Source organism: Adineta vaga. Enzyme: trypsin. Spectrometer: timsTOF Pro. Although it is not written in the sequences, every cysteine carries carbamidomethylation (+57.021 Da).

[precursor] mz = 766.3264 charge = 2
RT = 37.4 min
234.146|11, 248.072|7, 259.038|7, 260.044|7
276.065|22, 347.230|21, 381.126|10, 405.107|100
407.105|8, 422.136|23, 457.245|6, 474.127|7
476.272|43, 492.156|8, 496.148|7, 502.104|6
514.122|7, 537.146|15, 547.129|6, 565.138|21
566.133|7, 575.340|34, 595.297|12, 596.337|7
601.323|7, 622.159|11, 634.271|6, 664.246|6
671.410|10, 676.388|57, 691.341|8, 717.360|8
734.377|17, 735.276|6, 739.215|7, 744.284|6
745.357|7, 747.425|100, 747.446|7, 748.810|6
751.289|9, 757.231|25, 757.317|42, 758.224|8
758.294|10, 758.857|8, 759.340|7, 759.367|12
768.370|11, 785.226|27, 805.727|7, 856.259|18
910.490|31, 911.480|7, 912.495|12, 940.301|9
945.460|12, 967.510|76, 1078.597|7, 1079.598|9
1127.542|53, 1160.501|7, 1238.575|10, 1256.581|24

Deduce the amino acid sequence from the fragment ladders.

Given a precursor m/z of 766.3264 and a charge of 2+, the neutral mass equals 1530.638 Da.

Series: y; read from: C-terminus; start: water plus a proton (19.018):
y2 234.146: +215.128 = a gap (could be K + S, in either order)
y3 347.230: +113.084 = L/I
y4 476.272: +129.042 = E
y5 575.340: +99.068 = V
y6 676.388: +101.048 = T
y7 747.425: +71.037 = A
y8 910.490: +163.065 = Y
y9 967.510: +57.020 = G
y10 1127.542: +160.032 = C(+57.02)
y11 1256.581: +129.039 = E
The gap from the last y ion to the whole peptide (MH+) is 275.06, which corresponds to a gap (could be C(+57.02) + D, in either order)

Take a proton (1.007) as the start and read the b series from the N-terminus:
b2 276.065: +275.058 = a gap (could be C(+57.02) + D, in either order)
b3 405.107: +129.042 = E
b4 565.138: +160.031 = C(+57.02)
b5 622.159: +57.021 = G
b6 785.226: +163.067 = Y
b7 856.259: +71.033 = A

From these steps alone: [gap 275.058]ECGYATVEL[gap 215.128]. L stands for leucine or isoleucine, which have the same mass.

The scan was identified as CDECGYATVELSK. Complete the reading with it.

Gap 275.058 -> C(cam)D (275.058)
Gap 215.128 -> SK (215.127)
The peptide's calculated mass is 1530.633 Da.

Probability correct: 99%
Marked peaks: 234.15 [y2], 347.23 [y3], 476.27 [y4], 575.34 [y5], 676.39 [y6], 747.43 [y7], 910.49 [y8], 967.51 [y9], 1127.54 [y10], 1256.58 [y11], 276.07 [b2], 405.11 [b3], 565.14 [b4], 622.16 [b5], 785.23 [b6], 856.26 [b7], 1238.58 [y11-H2O], 547.13 [b4-H2O], 248.07 [a2], 537.15 [a4], 757.23 [a6], 757.32 [precursor-H2O++], 381.13 [internal CGY]